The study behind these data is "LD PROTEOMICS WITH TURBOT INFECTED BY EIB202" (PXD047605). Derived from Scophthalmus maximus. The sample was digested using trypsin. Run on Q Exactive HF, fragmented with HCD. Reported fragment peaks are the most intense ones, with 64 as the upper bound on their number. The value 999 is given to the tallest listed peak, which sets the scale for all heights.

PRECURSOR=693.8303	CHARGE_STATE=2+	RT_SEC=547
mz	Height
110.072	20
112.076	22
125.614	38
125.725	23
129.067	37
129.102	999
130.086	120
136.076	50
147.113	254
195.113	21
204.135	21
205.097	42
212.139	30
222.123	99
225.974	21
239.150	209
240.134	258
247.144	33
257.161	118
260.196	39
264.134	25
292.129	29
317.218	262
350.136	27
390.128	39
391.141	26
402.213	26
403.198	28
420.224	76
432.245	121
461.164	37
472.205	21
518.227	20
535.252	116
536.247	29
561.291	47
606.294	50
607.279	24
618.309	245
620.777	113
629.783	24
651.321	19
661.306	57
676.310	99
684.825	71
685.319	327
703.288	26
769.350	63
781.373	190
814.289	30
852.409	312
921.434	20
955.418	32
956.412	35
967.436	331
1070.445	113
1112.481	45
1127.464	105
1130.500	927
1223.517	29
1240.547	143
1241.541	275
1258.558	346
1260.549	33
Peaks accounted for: 147.113 y1 +K, 260.196 y2 +L, 317.218 y3 +G, 432.245 y4 +D, 561.291 y5 +E, 618.309 y6 +G, 781.373 y7 +Y, 852.409 y8 +A, 967.436 y9 +D, 1130.500 y10 +Y, 1258.558 y11 +Q, 629.783 y11++, 257.161 b2 +KQ, 420.224 b3 +Y, 535.252 b4 +D, 606.294 b5 +A, 769.350 b6 +Y, 955.418 b8 +GE, 1070.445 b9 +D, 1127.464 b10 +G, 1240.547 b11 +L, 620.777 b11++, 129.102 y1-H2O, 130.086 y1-NH3, 1112.481 y10-H2O, 1241.541 y11-NH3, 239.150 b2-H2O, 240.134 b2-NH3, 402.213 b3-H2O, 403.198 b3-NH3, 518.227 b4-NH3, 1223.517 b11-NH3, 684.825 parent-H2O++, 685.319 parent-NH3++, 264.134 internal QY-CO, 292.129 internal QY, 350.136 internal YDA, 136.076 immonium Y
Candidate peptides:
  KQYDAYGEDGLK - 99%
Modifications: none | Formula: C61H91N15O22 | Calculated mass: 1385.6463 Da | Error: -0.2 ppm | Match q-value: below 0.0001 | Observed mass: 1385.646 Da